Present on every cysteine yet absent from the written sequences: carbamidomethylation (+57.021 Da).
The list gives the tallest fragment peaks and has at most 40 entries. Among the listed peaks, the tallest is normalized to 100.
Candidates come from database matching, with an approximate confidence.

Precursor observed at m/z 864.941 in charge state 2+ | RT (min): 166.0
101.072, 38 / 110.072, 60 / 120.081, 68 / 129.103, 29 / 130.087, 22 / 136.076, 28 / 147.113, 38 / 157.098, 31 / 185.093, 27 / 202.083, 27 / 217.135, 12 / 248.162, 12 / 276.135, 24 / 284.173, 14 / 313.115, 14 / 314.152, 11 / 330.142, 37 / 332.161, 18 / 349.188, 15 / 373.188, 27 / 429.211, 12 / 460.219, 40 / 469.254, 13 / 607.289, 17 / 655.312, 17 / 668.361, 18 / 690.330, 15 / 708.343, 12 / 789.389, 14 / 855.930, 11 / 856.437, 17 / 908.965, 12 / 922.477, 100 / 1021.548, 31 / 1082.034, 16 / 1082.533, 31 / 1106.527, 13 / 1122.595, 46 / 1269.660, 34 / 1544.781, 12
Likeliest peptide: SPFQFTVGPLGEGGAHK
Posterior probability: 0.99
Matched intensity: 76%
Backbone bonds with an ion: 10 of 16
Assigned peaks: 147.113 (y1), 284.173 (y2), 469.254 (y5), 655.312 (y7), 922.477 (y10), 1021.548 (y11), 1122.595 (y12), 1269.660 (y13), 1544.781 (y15), 185.093 (b2), 332.161 (b3), 460.219 (b4), 607.289 (b5), 708.343 (b6), 129.103 (y1-H2O), 130.087 (y1-NH3), 314.152 (b3-H2O), 690.330 (b6-H2O), 789.389 (b7-H2O), 157.098 (a2), 855.930 (prec-H2O++), 856.437 (prec-NH3++), 276.135 (FQ internal), 373.188 (PFQ internal), 101.072 (Imm-Q), 110.072 (Imm-H), 120.081 (Imm-F)

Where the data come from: Sample from Homo sapiens. Recorded for this sample: material: cells; extract: HLA class I bound peptides (immunoprecipitation); fraction: SCX fraction 3. Fragmentation was carried out by HCD.